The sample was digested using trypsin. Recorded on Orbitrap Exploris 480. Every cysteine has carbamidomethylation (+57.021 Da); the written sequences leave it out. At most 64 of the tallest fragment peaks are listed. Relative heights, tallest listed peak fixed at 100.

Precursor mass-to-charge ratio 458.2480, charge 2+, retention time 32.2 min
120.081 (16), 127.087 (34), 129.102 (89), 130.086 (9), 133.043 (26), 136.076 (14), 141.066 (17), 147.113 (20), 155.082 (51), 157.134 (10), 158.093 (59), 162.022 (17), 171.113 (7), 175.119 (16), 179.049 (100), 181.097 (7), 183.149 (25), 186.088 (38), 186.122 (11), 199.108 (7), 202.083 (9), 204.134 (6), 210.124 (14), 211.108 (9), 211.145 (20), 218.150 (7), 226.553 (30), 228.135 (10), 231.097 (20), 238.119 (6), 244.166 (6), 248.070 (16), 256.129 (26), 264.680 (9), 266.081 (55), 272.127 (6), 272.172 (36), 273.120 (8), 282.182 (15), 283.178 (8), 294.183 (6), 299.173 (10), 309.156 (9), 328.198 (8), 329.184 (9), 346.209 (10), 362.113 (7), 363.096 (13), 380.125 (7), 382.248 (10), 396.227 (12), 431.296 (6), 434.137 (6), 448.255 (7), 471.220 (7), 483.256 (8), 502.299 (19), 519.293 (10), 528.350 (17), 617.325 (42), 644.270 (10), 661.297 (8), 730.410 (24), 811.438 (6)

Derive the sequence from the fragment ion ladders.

Given a precursor m/z of 458.2480 and a charge of 2+, the neutral mass equals 914.481 Da.

y series read C-terminus first; origin at water plus a proton (19.018):
y1 147.113: +128.095 = K
y2 218.150: +71.037 = A
y3 346.209: +128.059 = Q
y? 502.299: +156.090 = maybe R, or G + V; order not shown
y? 617.325: +115.026 = D
y? 730.410: +113.085 = L/I
Between the last y ion and the whole peptide (MH+): 185.08 = maybe A + N, or G + Q; order not shown

Start at 1.007 (a proton) and follow the b series from the N-terminus:
b2 186.088: +185.081 = maybe A + N, or G + Q; order not shown
b3 299.173: +113.085 = L/I
b5 471.220: +172.047 = maybe D + G; order not shown

b 471.220 plus y 502.299 differs from the neutral mass plus two protons by 57.02 = G
b 471.220 plus y 346.209 differs from the neutral mass plus two protons by 99.07 = V

Result: [gap 185.081]LDGVQAK, incomplete where a mass is shown. L = Leu or Ile.

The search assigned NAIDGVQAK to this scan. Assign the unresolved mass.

- NA: calculated 185.080, observed 185.081
Calculated mass 914.482 Da; observed 914.481 Da.

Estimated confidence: 0.99
Peak identities: 129.102 y1-H2O, 130.086 y1-NH3, 147.113 y1, 158.093 a2, 186.088 b2, 218.150 y2, 299.173 b3, 328.198 y3-H2O, 329.184 y3-NH3, 346.209 y3, 471.220 b5, 502.299 y5, 617.325 y6, 730.410 y7